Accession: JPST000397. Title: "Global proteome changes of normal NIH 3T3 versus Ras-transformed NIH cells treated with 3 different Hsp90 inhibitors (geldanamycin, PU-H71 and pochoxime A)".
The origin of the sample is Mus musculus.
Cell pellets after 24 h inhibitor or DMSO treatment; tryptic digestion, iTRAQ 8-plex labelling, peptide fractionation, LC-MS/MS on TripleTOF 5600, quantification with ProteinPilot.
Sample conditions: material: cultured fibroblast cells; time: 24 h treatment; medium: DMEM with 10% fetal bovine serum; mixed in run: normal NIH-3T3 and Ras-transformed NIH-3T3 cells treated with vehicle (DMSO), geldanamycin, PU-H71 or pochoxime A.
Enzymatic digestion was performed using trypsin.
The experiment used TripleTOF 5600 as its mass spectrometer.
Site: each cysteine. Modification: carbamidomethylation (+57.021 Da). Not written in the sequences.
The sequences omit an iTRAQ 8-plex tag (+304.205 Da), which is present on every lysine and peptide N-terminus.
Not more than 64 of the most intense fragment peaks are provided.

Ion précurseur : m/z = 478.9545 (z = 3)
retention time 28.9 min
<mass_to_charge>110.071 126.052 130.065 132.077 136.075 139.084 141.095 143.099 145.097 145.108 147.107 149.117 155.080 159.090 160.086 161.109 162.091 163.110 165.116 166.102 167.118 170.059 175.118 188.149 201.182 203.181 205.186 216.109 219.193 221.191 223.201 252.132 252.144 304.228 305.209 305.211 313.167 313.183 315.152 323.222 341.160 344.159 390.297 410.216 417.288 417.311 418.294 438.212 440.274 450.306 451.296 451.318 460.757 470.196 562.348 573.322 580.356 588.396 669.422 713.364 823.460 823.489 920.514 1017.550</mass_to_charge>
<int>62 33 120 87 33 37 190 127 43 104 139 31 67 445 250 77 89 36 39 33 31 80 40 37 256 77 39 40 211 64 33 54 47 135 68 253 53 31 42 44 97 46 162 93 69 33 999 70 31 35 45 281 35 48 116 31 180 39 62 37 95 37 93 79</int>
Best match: LPPGWEK
Certainty: 0.99
Intensity explained: 47%; Cleavages seen: 6 of 6; Precursor neutral mass: 1433.842 Da; Order not fixed by the main ion series: none
Assigned peaks: immonium W at 159.090; internal PPG at 252.132; intact tag at 305.211; internal PGW at 341.160; a1 at 390.297; b1 at 418.294; internal PPGW at 438.212; y1 at 451.318; y5 2+ at 460.757; y2-H2O at 562.348; y2 at 580.356; b4 at 669.422; y4 at 823.460; y5 at 920.514; y6 at 1017.550